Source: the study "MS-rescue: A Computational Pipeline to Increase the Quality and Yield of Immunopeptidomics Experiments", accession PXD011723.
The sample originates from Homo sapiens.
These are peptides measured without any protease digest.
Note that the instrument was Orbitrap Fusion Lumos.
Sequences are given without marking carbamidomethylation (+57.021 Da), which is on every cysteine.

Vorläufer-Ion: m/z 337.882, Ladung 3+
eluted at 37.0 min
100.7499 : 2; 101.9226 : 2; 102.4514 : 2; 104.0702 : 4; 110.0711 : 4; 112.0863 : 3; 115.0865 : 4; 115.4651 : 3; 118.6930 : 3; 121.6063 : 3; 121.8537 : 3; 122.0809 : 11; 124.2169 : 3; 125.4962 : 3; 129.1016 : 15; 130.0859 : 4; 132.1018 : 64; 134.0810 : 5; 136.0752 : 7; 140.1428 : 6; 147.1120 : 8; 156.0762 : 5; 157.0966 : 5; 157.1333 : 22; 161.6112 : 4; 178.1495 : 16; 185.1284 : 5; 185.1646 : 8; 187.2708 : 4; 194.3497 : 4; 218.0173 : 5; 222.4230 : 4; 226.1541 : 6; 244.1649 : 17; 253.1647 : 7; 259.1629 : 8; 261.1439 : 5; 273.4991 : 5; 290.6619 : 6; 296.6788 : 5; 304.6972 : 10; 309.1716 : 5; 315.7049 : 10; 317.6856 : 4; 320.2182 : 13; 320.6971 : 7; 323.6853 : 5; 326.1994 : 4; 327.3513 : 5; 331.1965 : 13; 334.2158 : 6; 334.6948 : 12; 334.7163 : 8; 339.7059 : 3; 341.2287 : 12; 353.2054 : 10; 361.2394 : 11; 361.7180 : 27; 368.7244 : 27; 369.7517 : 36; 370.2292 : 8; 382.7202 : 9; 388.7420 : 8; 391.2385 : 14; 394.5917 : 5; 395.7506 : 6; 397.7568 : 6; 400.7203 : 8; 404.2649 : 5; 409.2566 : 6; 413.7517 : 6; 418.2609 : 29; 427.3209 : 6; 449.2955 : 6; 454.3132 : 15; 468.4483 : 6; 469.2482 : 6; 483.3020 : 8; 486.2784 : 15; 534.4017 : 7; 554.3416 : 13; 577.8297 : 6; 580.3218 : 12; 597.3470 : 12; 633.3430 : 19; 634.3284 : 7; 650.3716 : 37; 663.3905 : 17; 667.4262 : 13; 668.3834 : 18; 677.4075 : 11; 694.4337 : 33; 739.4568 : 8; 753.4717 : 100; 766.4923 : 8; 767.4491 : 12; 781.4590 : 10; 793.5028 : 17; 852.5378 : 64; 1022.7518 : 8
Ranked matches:
- NPRTKALVL (prob. 99%)
PTMs: none | Intensity explained: 27% | Neutral mass: 1010.624 Da | Order taken from the database: P2-T4
Peak identities: 753.47: a7 | 132.10: y1 | 650.37: b6-H2O | 668.38: b6 | 391.24: b7++ | 334.69: b6++ | 597.35: b5 | 580.32: b5-NH3 | 781.46: b7 | 382.72: b7-NH3++ | 469.25: b4 | 449.30: y8++ | 290.66: b5-NH3++ | 112.09: immonium R-NH3